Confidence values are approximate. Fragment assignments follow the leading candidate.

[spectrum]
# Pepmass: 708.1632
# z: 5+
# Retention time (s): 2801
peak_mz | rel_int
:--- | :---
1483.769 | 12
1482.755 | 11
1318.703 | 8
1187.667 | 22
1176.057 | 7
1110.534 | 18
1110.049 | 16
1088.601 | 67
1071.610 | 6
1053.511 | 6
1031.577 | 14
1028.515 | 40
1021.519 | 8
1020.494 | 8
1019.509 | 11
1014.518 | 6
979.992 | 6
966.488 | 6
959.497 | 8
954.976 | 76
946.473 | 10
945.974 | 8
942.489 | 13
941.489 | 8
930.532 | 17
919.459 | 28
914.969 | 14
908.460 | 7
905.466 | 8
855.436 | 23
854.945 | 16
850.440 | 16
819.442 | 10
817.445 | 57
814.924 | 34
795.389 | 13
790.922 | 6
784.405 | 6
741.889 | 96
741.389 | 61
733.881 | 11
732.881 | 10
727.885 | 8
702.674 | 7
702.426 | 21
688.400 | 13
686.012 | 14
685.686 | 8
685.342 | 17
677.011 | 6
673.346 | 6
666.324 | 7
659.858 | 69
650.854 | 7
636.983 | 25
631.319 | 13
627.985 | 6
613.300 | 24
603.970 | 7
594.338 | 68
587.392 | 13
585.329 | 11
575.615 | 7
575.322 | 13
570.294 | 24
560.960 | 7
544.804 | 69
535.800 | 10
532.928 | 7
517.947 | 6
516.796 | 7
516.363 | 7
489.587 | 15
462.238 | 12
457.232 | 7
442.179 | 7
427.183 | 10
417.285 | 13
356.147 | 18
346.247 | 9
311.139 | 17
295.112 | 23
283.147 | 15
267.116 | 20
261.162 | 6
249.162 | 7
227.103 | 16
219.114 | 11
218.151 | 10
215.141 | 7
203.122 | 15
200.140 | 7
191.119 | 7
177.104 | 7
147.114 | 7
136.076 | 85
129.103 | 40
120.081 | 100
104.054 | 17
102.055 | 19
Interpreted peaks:
147.11,y1
218.15,y2
346.25,y3
417.29,y4
587.39,y6
702.43,y7
930.53,y9
1031.58,y10
1088.60,y11
544.80,y11++
1187.67,y12
594.34,y12++
1318.70,y13
659.86,y13++
741.39,y14++
814.92,y15++
850.44,y16++
914.97,y17++
685.69,y19+++
462.24,b4
575.32,b5
688.40,b6
817.45,b7
685.34,b12++
457.23,b12+++
1482.76,b13
741.89,b13++
854.95,b15++
570.29,b15+++
919.46,b16++
613.30,b16+++
954.98,b17++
636.98,b17+++
1028.52,b18++
686.01,b18+++
1110.05,b19++
129.10,y1-H2O
200.14,y2-H2O
535.80,y11-H2O++
585.33,y12-H2O++
650.85,y13-H2O++
732.88,b13-H2O++
945.97,b17-H2O++
946.47,b17-NH3++
1019.51,b18-H2O++
177.10,a2
191.12,int. AF-CO
215.14,int. TI
219.11,int. AF
227.10,int. PE
267.12,int. YM-CO
283.15,int. FY-CO
295.11,int. YM
311.14,int. FY
356.15,int. PEE
427.18,int. PEEA
442.18,int. FYM
102.06,imm. E
104.05,imm. M
120.08,imm. F
136.08,imm. Y
1483.77,b13 M+1
Peptide: GFKEILEGKHDDLPEEAFYMVGTIDDAVAKAK
Match probability: 99%
Also possible: none found
Chemical formula: C159H246N38O51S; Calculated monoisotopic mass: 3535.7545 Da; Cleavages seen: 21 of 31; Protein match: ATP synthase subunit beta (atpD, A0A1M6HP77); Position in protein: 429-460; Precursor neutral mass: 3535.780 Da; Order taken from the database: G1-E4, G8-D12, P14-E15, I24-D25, A27-V28

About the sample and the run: Species sampled: Desulfofundulus sp. TPOSR. Recorded for this sample: strain: TPOSR (DSM 110707); genome: GCF_011393055.1; material: cells; treatment: lactate (20 mM) as electron donor; time: mid-exponential phase. Cleavage enzyme: trypsin. Acquisition: HCD on Orbitrap Exploris 480.